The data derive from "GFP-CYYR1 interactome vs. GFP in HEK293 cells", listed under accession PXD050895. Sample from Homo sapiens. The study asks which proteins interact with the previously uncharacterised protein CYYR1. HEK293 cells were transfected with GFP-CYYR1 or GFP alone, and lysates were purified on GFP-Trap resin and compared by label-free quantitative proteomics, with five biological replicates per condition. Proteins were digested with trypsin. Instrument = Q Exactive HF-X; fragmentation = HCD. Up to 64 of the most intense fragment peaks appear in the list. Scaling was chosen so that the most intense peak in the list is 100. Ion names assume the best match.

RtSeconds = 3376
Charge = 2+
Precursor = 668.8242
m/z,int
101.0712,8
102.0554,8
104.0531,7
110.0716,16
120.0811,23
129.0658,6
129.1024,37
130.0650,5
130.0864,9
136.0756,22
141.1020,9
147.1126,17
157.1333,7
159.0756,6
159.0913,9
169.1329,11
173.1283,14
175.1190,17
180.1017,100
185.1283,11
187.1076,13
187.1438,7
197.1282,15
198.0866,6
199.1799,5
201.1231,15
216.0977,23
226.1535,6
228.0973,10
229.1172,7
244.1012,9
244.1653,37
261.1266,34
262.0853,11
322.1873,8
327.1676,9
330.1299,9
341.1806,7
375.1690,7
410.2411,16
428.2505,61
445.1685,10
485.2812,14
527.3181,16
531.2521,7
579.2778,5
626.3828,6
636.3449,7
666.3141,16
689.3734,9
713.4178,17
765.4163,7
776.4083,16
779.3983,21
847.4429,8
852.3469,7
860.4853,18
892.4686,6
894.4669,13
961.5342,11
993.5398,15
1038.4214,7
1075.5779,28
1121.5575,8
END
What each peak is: 147.1126 y1+; 579.2778 y5+; 666.3141 y6+; 779.3983 y7+; 1121.5575 y10+; 216.0977 b2+; 445.1685 b4+; 129.1024 y1-H2O+; 130.0864 y1-NH3+; 198.0866 b2-H2O+; 102.0554 E immonium
Suggested sequence: TNNDILSSCEIK [high, 90%]
Modified residues: none | Precursor error: -0.1 ppm | Bonds covered: 6 of 11 | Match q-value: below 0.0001 | Source protein: Syntaxin-binding protein 4 (STXBP4, Q6ZWJ1) | Position in protein: 157-168 | Taxon: Homo sapiens | Neutral mass: 1335.634 Da | Residues the ladder does not order: T1-N2, N3-D4, S8-I11
Probable second peptide in the scan: IM[Oxidation]NTFSVVPSPK, 2+, precursor 668.35. Ions: 244.1653 y2+; 261.1266 b2+; 375.1690 b3+; 428.2505 y4+; 527.3181 y5+; 626.3828 y6+; 713.4178 y7+; 860.4853 y8+; 961.5342 y9+; 1075.5779 y10+